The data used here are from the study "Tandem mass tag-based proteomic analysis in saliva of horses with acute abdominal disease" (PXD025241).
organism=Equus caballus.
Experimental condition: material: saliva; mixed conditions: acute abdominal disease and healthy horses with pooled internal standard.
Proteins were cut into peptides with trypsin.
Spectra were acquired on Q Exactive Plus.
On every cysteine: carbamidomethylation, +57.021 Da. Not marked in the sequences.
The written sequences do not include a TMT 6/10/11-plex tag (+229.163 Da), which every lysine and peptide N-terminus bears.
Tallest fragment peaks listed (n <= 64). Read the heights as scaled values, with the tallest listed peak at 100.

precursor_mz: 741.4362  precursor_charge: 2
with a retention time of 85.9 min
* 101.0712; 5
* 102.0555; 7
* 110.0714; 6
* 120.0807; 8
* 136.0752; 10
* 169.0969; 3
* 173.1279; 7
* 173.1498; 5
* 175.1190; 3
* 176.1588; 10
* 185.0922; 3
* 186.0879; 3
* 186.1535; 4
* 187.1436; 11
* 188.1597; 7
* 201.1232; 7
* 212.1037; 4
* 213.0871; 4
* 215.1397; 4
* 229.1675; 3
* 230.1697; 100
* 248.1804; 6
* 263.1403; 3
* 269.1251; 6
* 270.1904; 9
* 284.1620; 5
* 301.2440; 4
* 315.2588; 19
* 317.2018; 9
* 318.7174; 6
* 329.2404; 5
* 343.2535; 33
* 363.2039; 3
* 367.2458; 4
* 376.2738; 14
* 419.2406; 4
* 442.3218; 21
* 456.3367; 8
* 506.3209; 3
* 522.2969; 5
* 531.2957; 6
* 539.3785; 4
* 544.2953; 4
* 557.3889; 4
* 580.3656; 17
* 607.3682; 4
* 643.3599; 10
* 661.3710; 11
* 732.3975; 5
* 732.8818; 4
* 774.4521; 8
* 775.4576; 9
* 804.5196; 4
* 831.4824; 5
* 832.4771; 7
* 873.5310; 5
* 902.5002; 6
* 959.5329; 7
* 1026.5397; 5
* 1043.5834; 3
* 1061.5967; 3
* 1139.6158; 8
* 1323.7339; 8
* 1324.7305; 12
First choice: IITTEDGFK
Conf.: 0.99
Other candidates: -
Calculated mass: 1480.8543 Da
Precursor error: +2.4 ppm
Cleavages seen: 6 of 8
Precursor neutral mass: 1480.858 Da
Order taken from the database: T4-D6
Peak identities: immonium E at 102.06 | immonium F at 120.08 | intact tag at 230.17 | a1 at 315.26 | b1 at 343.25 | y1 at 376.27 | b2 at 456.34 | y2-NH3 at 506.32 | b3-H2O at 539.38 | b3 at 557.39 | y3 at 580.37 | b6 at 902.50 | b7 at 959.53 | y7 at 1026.54 | y8 at 1139.62